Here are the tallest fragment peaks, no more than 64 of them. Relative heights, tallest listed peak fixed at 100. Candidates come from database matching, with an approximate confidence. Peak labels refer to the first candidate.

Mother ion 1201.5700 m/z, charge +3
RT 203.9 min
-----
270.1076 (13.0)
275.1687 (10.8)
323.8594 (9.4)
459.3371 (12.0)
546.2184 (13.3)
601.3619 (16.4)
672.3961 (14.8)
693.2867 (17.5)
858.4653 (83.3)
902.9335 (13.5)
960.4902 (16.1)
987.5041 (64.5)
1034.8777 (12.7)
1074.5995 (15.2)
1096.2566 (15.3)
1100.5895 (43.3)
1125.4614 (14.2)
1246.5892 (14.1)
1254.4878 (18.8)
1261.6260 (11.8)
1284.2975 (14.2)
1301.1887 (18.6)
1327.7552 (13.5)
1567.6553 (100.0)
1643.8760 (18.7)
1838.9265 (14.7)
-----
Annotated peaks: 275.1687: y2 +QK | 601.3619: y5 +NVL | 672.3961: y6 +A | 858.4653: y8 +GE | 987.5041: y9 +E | 1100.5895: y10 +L | 1567.6553: b14-NH3 | 270.1076: internal PGD | 546.2184: internal PGDEF | 693.2867: internal PGDEFF
Rank 1: C[Carbamidomethyl]DFEPGTHVVEQGQPGDEFFIILEGEANVLQK
Match probability: 0.60
Other contenders: n/a
Measured neutral mass: 3601.688 Da

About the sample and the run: The biological material was derived from Caenorhabditis elegans. Sample conditions: material: whole worms; extract: tryptic digest of worm lysate. Protein cleavage by trypsin. The data come from Q Exactive.